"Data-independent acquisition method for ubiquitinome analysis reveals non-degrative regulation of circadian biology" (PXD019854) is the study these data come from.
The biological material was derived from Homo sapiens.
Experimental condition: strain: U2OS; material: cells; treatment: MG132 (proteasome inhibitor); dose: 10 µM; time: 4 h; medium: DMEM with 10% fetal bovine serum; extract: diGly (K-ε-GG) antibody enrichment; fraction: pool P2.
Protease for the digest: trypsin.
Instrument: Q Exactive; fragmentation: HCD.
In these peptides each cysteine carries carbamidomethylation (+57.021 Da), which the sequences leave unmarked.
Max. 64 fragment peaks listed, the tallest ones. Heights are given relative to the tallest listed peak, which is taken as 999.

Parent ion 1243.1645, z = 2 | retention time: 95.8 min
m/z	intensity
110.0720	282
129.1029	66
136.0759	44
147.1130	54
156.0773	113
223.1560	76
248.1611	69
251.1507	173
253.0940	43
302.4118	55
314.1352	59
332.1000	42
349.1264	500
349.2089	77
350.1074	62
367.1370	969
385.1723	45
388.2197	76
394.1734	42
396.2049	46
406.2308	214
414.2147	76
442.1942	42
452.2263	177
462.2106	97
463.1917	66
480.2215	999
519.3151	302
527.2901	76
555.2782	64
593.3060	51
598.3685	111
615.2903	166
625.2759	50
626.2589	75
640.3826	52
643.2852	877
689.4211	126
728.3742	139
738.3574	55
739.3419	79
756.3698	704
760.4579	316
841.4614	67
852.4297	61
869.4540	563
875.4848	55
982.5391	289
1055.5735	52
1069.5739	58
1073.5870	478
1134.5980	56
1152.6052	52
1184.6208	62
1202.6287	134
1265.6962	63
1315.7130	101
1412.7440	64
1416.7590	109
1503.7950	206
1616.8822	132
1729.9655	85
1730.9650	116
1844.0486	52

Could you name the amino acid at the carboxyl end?
K, lysine.

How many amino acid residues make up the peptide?
It contains 23 residues.

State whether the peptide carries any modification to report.
Nope.

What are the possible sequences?
NDHLYILLSTLEPTDAGILGTTK
Confidence: 99%

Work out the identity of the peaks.
y1 at 147.1130, y2 at 248.1611, y3 at 349.2089, y4 at 406.2308, y5 at 519.3151, y7 at 689.4211, y8 at 760.4579, y9 at 875.4848, y11 at 1073.5870, y12 at 1202.6287, y13 at 1315.7130, y14 at 1416.7590, y15 at 1503.7950, y16 at 1616.8822, y17 at 1729.9655, b3 at 367.1370, b4 at 480.2215, b5 at 643.2852, b6 at 756.3698, b7 at 869.4540, b8 at 982.5391, b9 at 1069.5739, b12 at 1412.7440, y1-H2O at 129.1029, y4-H2O at 388.2197, y11-H2O at 1055.5735, y12-H2O at 1184.6208, y12-NH3^2 at 593.3060, b3-H2O at 349.1264, b3-NH3 at 350.1074, b4-H2O at 462.2106, b4-NH3 at 463.1917, b5-H2O at 625.2759, b5-NH3 at 626.2589, b6-H2O at 738.3574, b6-NH3 at 739.3419, b7-NH3 at 852.4297, b10-H2O at 1152.6052, b11-H2O at 1265.6962, a4 at 452.2263, a5 at 615.2903, a6 at 728.3742, a7 at 841.4614, HL-CO internal at 223.1560, HL internal at 251.1507, DH internal at 253.0940, PTD internal at 314.1352, PTDA internal at 385.1723, HLY internal at 414.2147, PTDAG internal at 442.1942, PTDAGI internal at 555.2782, imm(H) at 110.0720, imm(Y) at 136.0759, y17 isotope at 1730.9650

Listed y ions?
y1, y2, y3, y4, y5, y7, y8, y9, y11, y12, y13, y14, y15, y16 and y17.

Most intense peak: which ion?
mz=480.2215; ion=b4; description=the first 4 residues (NDHL), charge 1+

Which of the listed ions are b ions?
b3, b4, b5, b6, b7, b8, b9 and b12.

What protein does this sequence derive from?
Melanoma-associated antigen D2 (MAGED2, Q9UNF1), residues 342 to 364.